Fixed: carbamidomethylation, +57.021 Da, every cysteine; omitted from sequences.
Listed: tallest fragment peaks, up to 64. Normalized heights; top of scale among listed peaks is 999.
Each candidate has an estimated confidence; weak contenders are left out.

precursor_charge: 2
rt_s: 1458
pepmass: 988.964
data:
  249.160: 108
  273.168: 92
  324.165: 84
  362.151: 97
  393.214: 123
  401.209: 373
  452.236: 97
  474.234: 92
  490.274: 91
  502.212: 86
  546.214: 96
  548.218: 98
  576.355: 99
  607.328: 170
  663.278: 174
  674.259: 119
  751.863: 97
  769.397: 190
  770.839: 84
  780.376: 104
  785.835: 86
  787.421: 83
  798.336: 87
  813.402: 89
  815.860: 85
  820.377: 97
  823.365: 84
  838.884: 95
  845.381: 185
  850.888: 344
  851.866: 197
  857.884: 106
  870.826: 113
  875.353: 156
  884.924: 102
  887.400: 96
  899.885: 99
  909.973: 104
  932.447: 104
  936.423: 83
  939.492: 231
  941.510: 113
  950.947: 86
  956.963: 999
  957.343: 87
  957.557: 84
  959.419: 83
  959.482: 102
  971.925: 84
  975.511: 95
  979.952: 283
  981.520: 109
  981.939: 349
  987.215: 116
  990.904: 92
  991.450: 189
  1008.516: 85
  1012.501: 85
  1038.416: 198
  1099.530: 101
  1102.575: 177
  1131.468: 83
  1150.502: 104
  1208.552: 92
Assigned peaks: a2 249.160, y3 401.209, y5 663.278, b7 769.397, y15++ 850.888, y7 875.353, b9 939.492, p-CH4SO++ 956.963, p-H2O++ 979.952, y8 1038.416, b10 1102.575
Candidates:
1) YIANLGHGLYPDM(ox)DPER: 0.90
Molecular formula: C87H129N23O28S | Monoisotopic mass: 1975.9098 Da | Share of listed intensity explained: 36% | Backbone bonds with an ion: 6 of 16 | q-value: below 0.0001 | From protein: Uroporphyrinogen decarboxylase (Urod, P70697) | Taxon: Mus musculus | Observed mass: 1975.913 Da

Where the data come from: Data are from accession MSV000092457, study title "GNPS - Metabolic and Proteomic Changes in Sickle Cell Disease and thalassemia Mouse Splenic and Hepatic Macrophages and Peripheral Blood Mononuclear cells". The specimen is from Mus musculus. Sample conditions: material: spleen macrophages; health: beta-thalassemia; genotype: Hbbth3/+ (heterozygous beta1/beta2 globin deletion). The proteins were cleaved with trypsin. Note that the instrument was timsTOF Pro 2.